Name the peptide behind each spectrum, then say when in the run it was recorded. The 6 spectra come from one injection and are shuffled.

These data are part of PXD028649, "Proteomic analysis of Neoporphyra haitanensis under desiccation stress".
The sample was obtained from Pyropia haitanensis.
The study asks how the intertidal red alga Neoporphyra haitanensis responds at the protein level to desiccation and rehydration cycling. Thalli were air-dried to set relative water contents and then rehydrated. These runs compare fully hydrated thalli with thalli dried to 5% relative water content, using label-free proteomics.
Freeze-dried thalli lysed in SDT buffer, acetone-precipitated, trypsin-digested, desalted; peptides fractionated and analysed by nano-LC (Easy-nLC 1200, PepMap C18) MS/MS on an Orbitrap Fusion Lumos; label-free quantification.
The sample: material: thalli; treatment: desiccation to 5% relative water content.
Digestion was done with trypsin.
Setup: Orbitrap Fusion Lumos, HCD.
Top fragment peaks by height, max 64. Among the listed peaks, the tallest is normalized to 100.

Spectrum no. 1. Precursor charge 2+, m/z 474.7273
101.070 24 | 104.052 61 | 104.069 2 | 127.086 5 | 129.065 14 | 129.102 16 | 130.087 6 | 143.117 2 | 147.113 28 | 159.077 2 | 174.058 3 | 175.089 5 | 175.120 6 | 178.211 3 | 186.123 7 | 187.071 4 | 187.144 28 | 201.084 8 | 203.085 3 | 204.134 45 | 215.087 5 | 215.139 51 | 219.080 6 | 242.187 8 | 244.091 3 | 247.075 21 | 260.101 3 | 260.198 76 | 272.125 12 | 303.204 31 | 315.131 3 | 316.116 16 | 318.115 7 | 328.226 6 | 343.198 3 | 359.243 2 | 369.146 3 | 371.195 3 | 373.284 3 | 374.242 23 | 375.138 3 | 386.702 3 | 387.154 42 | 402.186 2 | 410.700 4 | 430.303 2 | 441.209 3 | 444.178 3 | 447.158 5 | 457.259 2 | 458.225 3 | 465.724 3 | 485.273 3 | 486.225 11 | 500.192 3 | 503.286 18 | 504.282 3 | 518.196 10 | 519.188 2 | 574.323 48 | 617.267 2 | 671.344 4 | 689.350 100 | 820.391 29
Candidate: GAMDAEAVGK (prob. 0.99)
Fragment ions:
101.070 24 "a2" | 104.052 61 "imm(M)" | 104.069 2 "?" | 127.086 5 "?" | 129.065 14 "b2" | 129.102 16 "y1-18" | 130.087 6 "y1-17" | 143.117 2 "?" | 147.113 28 "y1" | 159.077 2 "int(DA-28)" | 174.058 3 "?" | 175.089 5 "int(AM-28)" | 175.120 6 "?" | 178.211 3 "?" | 186.123 7 "y2-18" | 187.071 4 "int(DA)" | 187.144 28 "?" | 201.084 8 "?" | 203.085 3 "int(AM)" | 204.134 45 "y2" | 215.087 5 "?" | 215.139 51 "?" | 219.080 6 "int(MD-28)" | 242.187 8 "?" | 244.091 3 "?" | 247.075 21 "int(MD)" | 260.101 3 "?" | 260.198 76 "?" | 272.125 12 "int(AEA)" | 303.204 31 "y3" | 315.131 3 "?" | 316.116 16 "int(DAE)" | 318.115 7 "int(AMD)" | 328.226 6 "?" | 343.198 3 "?" | 359.243 2 "?" | 369.146 3 "?" | 371.195 3 "int(AEAV)" | 373.284 3 "?" | 374.242 23 "y4" | 375.138 3 "b4" | 386.702 3 "?" | 387.154 42 "int(DAEA)" | 402.186 2 "y8-17(2+)" | 410.700 4 "y8(2+)" | 430.303 2 "?" | 441.209 3 "?" | 444.178 3 "?" | 447.158 5 "int(MDAE)" | 457.259 2 "?" | 458.225 3 "?" | 465.724 3 "precursor-18(2+)" | 485.273 3 "y5-18" | 486.225 11 "?" | 500.192 3 "?" | 503.286 18 "y5" | 504.282 3 "?" | 518.196 10 "?" | 519.188 2 "?" | 574.323 48 "y6" | 617.267 2 "?" | 671.344 4 "y7-18" | 689.350 100 "y7" | 820.391 29 "y8"
Retention time: 10.6 min

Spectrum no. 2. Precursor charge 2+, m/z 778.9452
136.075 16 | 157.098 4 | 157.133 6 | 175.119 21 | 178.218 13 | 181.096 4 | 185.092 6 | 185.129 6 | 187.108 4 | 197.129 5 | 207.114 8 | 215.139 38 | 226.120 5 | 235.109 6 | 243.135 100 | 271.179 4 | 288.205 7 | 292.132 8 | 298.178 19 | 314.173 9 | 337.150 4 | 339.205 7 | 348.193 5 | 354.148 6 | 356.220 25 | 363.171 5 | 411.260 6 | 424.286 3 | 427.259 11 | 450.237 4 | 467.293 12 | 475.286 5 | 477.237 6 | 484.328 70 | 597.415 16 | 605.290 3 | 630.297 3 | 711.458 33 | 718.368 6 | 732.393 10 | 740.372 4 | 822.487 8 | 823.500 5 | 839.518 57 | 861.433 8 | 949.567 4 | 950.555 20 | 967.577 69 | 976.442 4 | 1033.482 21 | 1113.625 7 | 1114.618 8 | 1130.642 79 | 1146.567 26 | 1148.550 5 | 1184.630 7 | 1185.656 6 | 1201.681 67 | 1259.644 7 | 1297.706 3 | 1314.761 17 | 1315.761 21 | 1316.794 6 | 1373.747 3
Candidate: LEIAYQQNLPVIR (prob. 0.99)
Fragment ions:
136.075 16 "imm(Y)" | 157.098 4 "?" | 157.133 6 "int(IA-28)" | 175.119 21 "y1" | 178.218 13 "?" | 181.096 4 "?" | 185.092 6 "?" | 185.129 6 "int(IA)" | 187.108 4 "?" | 197.129 5 "int(PV)" | 207.114 8 "int(AY-28)" | 215.139 38 "a2" | 226.120 5 "?" | 235.109 6 "int(AY)" | 243.135 100 "b2" | 271.179 4 "y2-17" | 288.205 7 "y2" | 292.132 8 "int(YQ)" | 298.178 19 "?" | 314.173 9 "int(EIA)" | 337.150 4 "?" | 339.205 7 "?" | 348.193 5 "int(IAY)" | 354.148 6 "?" | 356.220 25 "b3" | 363.171 5 "int(AYQ)" | 411.260 6 "?" | 424.286 3 "?" | 427.259 11 "b4" | 450.237 4 "?" | 467.293 12 "?" | 475.286 5 "?" | 477.237 6 "int(EIAY)" | 484.328 70 "y4" | 597.415 16 "y5" | 605.290 3 "?" | 630.297 3 "?" | 711.458 33 "y6" | 718.368 6 "?" | 732.393 10 "?" | 740.372 4 "?" | 822.487 8 "y7-17" | 823.500 5 "?" | 839.518 57 "y7" | 861.433 8 "?" | 949.567 4 "?" | 950.555 20 "y8-17" | 967.577 69 "y8" | 976.442 4 "?" | 1033.482 21 "?" | 1113.625 7 "y9-17" | 1114.618 8 "?" | 1130.642 79 "y9" | 1146.567 26 "?" | 1148.550 5 "?" | 1184.630 7 "?" | 1185.656 6 "?" | 1201.681 67 "y10" | 1259.644 7 "?" | 1297.706 3 "?" | 1314.761 17 "y11" | 1315.761 21 "y11 isotope" | 1316.794 6 "?" | 1373.747 3 "?"
Retention time: 45.6 min

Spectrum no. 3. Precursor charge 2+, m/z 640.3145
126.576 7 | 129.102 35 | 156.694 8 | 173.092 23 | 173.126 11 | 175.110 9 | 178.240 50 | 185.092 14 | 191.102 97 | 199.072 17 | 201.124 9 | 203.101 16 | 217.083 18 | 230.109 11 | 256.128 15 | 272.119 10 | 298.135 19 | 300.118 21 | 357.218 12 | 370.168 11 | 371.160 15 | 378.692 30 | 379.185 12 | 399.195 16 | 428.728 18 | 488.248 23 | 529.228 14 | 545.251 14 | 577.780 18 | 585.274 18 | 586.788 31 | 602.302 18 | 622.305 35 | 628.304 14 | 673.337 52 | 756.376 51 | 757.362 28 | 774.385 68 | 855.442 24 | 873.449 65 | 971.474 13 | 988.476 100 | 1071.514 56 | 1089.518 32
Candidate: KVEMNATVDTTA (prob. 0.99)
Fragment ions:
126.576 7 "?" | 129.102 35 "?" | 156.694 8 "?" | 173.092 23 "y2-18" | 173.126 11 "?" | 175.110 9 "int(TT-28)" | 178.240 50 "?" | 185.092 14 "int(TT-18)" | 191.102 97 "y2" | 199.072 17 "int(DT-18)" | 201.124 9 "int(TV)" | 203.101 16 "int(TT)" | 217.083 18 "int(DT)" | 230.109 11 "?" | 256.128 15 "?" | 272.119 10 "?" | 298.135 19 "?" | 300.118 21 "?" | 357.218 12 "b3" | 370.168 11 "?" | 371.160 15 "?" | 378.692 30 "b7-18(2+)" | 379.185 12 "b7-17(2+)" | 399.195 16 "?" | 428.728 18 "?" | 488.248 23 "b4" | 529.228 14 "?" | 545.251 14 "?" | 577.780 18 "?" | 585.274 18 "b5-17" | 586.788 31 "b11-18(2+)" | 602.302 18 "b5" | 622.305 35 "?" | 628.304 14 "?" | 673.337 52 "b6" | 756.376 51 "b7-18" | 757.362 28 "b7-17" | 774.385 68 "b7" | 855.442 24 "b8-18" | 873.449 65 "b8" | 971.474 13 "?" | 988.476 100 "b9" | 1071.514 56 "b10-18" | 1089.518 32 "b10"
Retention time: 16.3 min

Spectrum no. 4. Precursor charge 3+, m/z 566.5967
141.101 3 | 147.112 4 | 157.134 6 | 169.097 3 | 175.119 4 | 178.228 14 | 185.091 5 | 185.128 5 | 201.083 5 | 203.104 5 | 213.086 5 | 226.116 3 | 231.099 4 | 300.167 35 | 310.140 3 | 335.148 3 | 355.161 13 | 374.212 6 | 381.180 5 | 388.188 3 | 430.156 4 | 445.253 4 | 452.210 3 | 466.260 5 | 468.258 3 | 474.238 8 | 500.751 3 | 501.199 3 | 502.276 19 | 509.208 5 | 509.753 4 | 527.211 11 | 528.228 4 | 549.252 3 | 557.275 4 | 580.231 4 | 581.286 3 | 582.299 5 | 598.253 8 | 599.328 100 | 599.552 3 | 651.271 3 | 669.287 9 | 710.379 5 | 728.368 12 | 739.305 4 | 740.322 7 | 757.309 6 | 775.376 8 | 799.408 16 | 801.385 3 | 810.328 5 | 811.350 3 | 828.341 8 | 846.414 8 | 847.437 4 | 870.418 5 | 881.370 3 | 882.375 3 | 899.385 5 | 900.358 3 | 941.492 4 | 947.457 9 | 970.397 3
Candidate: ETPAADGDAAAEPGAAQR (prob. 0.99)
Fragment ions:
141.101 3 "int(PA-28)" | 147.112 4 "?" | 157.134 6 "?" | 169.097 3 "int(PA)" | 175.119 4 "y1" | 178.228 14 "?" | 185.091 5 "?" | 185.128 5 "?" | 201.083 5 "?" | 203.104 5 "a2" | 213.086 5 "b2-18" | 226.116 3 "?" | 231.099 4 "b2" | 300.167 35 "y6(2+)" | 310.140 3 "b3-18" | 335.148 3 "?" | 355.161 13 "int(PAAD)" | 374.212 6 "y3" | 381.180 5 "b4-18" | 388.188 3 "?" | 430.156 4 "?" | 445.253 4 "y4" | 452.210 3 "b5-18" | 466.260 5 "?" | 468.258 3 "?" | 474.238 8 "?" | 500.751 3 "?" | 501.199 3 "?" | 502.276 19 "y5" | 509.208 5 "?" | 509.753 4 "?" | 527.211 11 "int(PAADGD)" | 528.228 4 "?" | 549.252 3 "?" | 557.275 4 "y12(2+)" | 580.231 4 "?" | 581.286 3 "?" | 582.299 5 "y6-17" | 598.253 8 "?" | 599.328 100 "y6" | 599.552 3 "?" | 651.271 3 "?" | 669.287 9 "?" | 710.379 5 "?" | 728.368 12 "y7" | 739.305 4 "?" | 740.322 7 "?" | 757.309 6 "b8" | 775.376 8 "?" | 799.408 16 "y8" | 801.385 3 "?" | 810.328 5 "b9-18" | 811.350 3 "?" | 828.341 8 "b9" | 846.414 8 "?" | 847.437 4 "?" | 870.418 5 "?" | 881.370 3 "b10-18" | 882.375 3 "b10-18 isotope" | 899.385 5 "b10" | 900.358 3 "?" | 941.492 4 "y10" | 947.457 9 "?" | 970.397 3 "?"
Retention time: 9.7 min

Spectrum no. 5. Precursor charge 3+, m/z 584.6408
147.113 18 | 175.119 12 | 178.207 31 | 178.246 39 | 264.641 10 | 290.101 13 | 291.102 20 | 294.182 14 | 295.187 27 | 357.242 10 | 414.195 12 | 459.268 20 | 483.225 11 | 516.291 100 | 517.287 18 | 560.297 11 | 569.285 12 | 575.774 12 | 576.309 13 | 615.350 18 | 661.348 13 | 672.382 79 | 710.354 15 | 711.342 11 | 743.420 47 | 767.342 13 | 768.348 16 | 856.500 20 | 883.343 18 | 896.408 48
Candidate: LANDPQAGELAGVGLNGR (prob. 0.99)
Fragment ions:
147.113 18 "?" | 175.119 12 "y1" | 178.207 31 "?" | 178.246 39 "?" | 264.641 10 "?" | 290.101 13 "?" | 291.102 20 "?" | 294.182 14 "?" | 295.187 27 "?" | 357.242 10 "?" | 414.195 12 "b4" | 459.268 20 "y4" | 483.225 11 "?" | 516.291 100 "y5" | 517.287 18 "?" | 560.297 11 "?" | 569.285 12 "?" | 575.774 12 "?" | 576.309 13 "?" | 615.350 18 "y6" | 661.348 13 "y14-17(2+)" | 672.382 79 "y7" | 710.354 15 "b7" | 711.342 11 "?" | 743.420 47 "y8" | 767.342 13 "?" | 768.348 16 "?" | 856.500 20 "y9" | 883.343 18 "?" | 896.408 48 "b9"
Retention time: 32.2 min

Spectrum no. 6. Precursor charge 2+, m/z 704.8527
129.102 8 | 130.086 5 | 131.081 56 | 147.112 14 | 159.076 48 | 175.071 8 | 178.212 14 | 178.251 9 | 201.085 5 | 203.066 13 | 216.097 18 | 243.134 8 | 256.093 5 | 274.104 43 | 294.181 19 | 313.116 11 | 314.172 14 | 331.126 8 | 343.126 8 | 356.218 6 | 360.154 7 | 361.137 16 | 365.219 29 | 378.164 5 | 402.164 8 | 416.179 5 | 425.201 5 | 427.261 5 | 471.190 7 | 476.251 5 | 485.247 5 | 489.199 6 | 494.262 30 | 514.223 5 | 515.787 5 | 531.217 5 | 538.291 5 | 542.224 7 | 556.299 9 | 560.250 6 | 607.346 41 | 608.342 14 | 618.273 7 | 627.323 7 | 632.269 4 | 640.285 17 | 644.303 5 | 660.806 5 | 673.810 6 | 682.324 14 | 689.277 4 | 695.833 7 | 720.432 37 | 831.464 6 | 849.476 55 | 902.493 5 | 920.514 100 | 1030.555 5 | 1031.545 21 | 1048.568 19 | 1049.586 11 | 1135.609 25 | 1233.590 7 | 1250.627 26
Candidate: SADSQAEILEAFK (prob. 0.99)
Fragment ions:
129.102 8 "y1-18" | 130.086 5 "y1-17" | 131.081 56 "a2" | 147.112 14 "y1" | 159.076 48 "b2" | 175.071 8 "int(DS-28)" | 178.212 14 "?" | 178.251 9 "?" | 201.085 5 "?" | 203.066 13 "int(DS)" | 216.097 18 "int(SQ)" | 243.134 8 "int(EI)" | 256.093 5 "b3-18" | 274.104 43 "b3" | 294.181 19 "y2" | 313.116 11 "int(DSQ-18)" | 314.172 14 "int(AEI)" | 331.126 8 "int(DSQ)" | 343.126 8 "b4-18" | 356.218 6 "int(EIL)" | 360.154 7 "?" | 361.137 16 "b4" | 365.219 29 "y3" | 378.164 5 "?" | 402.164 8 "int(ADSQ)" | 416.179 5 "int(SQAE)" | 425.201 5 "?" | 427.261 5 "?" | 471.190 7 "b5-18" | 476.251 5 "y4-18" | 485.247 5 "?" | 489.199 6 "b5" | 494.262 30 "y4" | 514.223 5 "?" | 515.787 5 "y9-18(2+)" | 531.217 5 "?" | 538.291 5 "?" | 542.224 7 "b6-18" | 556.299 9 "?" | 560.250 6 "?" | 607.346 41 "y5" | 608.342 14 "?" | 618.273 7 "?" | 627.323 7 "?" | 632.269 4 "?" | 640.285 17 "?" | 644.303 5 "?" | 660.806 5 "?" | 673.810 6 "?" | 682.324 14 "?" | 689.277 4 "b7" | 695.833 7 "?" | 720.432 37 "y6" | 831.464 6 "y7-18" | 849.476 55 "y7" | 902.493 5 "y8-18" | 920.514 100 "y8" | 1030.555 5 "y9-18" | 1031.545 21 "y9-17" | 1048.568 19 "y9" | 1049.586 11 "?" | 1135.609 25 "y10" | 1233.590 7 "y11-17" | 1250.627 26 "y11"
Retention time: 44.7 min